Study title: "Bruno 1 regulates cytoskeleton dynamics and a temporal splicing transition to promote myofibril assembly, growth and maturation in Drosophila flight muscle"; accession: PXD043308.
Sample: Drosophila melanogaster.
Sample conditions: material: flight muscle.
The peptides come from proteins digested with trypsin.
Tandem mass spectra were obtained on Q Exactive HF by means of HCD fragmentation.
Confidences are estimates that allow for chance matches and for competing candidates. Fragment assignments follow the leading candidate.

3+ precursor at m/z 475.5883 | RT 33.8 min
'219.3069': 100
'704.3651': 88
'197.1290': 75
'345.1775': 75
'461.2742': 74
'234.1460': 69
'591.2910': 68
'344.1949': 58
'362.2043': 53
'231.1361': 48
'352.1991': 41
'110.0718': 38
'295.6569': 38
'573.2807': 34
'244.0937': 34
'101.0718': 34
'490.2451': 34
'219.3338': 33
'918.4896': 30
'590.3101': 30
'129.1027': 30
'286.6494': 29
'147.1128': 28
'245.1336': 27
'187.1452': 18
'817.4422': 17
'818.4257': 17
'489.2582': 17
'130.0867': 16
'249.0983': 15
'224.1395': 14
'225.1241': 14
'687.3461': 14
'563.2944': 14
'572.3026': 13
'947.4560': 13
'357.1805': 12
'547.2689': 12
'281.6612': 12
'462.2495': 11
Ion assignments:
147.1128 y1
234.1460 y2
362.2043 y3
461.2742 y4
231.1361 y4^2
590.3101 y5
295.6569 y5^2
704.3651 y6
817.4422 y7
918.4896 y8
129.1027 y1-H2O
130.0867 y1-NH3
344.1949 y3-H2O
345.1775 y3-NH3
572.3026 y5-H2O
573.2807 y5-NH3
224.1395 b2-H2O
225.1241 b2-NH3
352.1991 b3-H2O
489.2582 b4-H2O
490.2451 b4-NH3
245.1336 b4-H2O^2
591.2910 b5-NH3
818.4257 b7-NH3
947.4560 b8-NH3
101.0718 a1
244.0937 int(NE)
110.0718 H immonium
Proposed sequence: QLQHTLNEVQSK - confident
Precursor error: +0.8 ppm | Intensity explained: 75% | Cleavages seen: 8 of 11 | Precursor neutral mass: 1423.743 Da